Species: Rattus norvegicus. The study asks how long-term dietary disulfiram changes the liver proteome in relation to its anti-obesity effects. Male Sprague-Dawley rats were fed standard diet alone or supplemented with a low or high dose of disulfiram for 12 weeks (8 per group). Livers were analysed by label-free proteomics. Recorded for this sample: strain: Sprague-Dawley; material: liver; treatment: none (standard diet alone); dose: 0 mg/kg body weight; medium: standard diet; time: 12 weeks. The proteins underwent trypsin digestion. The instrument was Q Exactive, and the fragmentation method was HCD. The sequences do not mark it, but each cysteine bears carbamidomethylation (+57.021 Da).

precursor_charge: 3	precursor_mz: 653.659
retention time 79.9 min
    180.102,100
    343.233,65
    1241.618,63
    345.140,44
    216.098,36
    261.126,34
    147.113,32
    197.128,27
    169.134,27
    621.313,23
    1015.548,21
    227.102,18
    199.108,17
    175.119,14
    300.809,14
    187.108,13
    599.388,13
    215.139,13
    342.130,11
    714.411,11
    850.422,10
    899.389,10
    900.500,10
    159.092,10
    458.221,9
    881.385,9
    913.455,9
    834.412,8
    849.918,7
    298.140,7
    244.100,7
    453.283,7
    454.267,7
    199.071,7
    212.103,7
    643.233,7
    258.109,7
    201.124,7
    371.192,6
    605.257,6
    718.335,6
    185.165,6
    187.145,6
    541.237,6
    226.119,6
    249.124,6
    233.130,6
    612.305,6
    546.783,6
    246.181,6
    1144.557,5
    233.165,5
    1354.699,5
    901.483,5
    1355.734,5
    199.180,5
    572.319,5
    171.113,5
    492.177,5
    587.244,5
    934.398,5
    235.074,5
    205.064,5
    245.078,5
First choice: LM(+15.99)SQELPEDWDKQPVK
Estimated probability: 0.99
Chemical formula: C86H135N21O29S; Calculated mass: 1957.9455 Da; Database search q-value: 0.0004; Protein: Protein disulfide-isomerase (P4hb, P04785); Observed mass: 1957.955 Da; Peptide ends: one end was not made by the enzyme
What each peak is:
y1+ 147.113
imm W 159.092
b2-CH4SO+ 197.128
a2+ 233.130
y2+ 246.181
b2+ 261.126
int(PED) 342.130
y3+ 343.233
int(SQE) 345.140
int(QEL) 371.192
y4-H2O+ 453.283
y4-NH3+ 454.267
int(SQEL) 458.221
int(M(+15.99)SQE) 492.177
b5-H2O+ 587.244
y5+ 599.388
b5+ 605.257
y10-H2O++ 612.305
y10++ 621.313
int(PEDWD) 643.233
y6+ 714.411
b6+ 718.335
y14++ 849.918
y14++ isotope 850.422
y7+ 900.500
y9+ 1144.557
y10+ 1241.618
y11+ 1354.699